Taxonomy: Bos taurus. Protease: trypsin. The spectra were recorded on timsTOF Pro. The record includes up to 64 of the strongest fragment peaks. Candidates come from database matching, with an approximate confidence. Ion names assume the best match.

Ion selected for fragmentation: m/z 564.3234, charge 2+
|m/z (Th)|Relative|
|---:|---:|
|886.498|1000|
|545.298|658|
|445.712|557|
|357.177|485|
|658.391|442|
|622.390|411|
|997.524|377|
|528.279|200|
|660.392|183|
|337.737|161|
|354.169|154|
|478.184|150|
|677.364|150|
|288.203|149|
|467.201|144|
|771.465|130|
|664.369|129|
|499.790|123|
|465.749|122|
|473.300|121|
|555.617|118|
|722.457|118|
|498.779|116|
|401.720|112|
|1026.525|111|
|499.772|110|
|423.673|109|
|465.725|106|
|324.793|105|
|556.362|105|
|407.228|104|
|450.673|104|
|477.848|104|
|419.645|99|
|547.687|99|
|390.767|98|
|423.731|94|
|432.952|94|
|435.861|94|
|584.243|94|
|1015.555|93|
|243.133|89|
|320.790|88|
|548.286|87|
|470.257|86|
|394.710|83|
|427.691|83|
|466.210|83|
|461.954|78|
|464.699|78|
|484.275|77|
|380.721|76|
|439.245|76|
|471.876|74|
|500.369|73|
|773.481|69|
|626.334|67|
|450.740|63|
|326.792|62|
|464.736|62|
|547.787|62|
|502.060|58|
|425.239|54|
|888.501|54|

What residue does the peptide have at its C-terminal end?
Arginine, R.

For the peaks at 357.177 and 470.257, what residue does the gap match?
The spacing of 113.080 matches leucine or isoleucine (L/I), whose residue mass is 113.084.

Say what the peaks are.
[(288.203, "y_2 +IR"), (545.298, "y_4 +QE"), (658.391, "y_5 +I"), (771.465, "y_6 +L"), (886.498, "y_7 +D"), (357.177, "b_3 +LQD"), (470.257, "b_4 +L"), (528.279, "y_4-NH3"), (997.524, "y_8-NH3"), (498.779, "y_8-H2O 2+"), (484.275, "internal LIQE")]

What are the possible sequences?
LQDLIQEIR (confidence 0.99)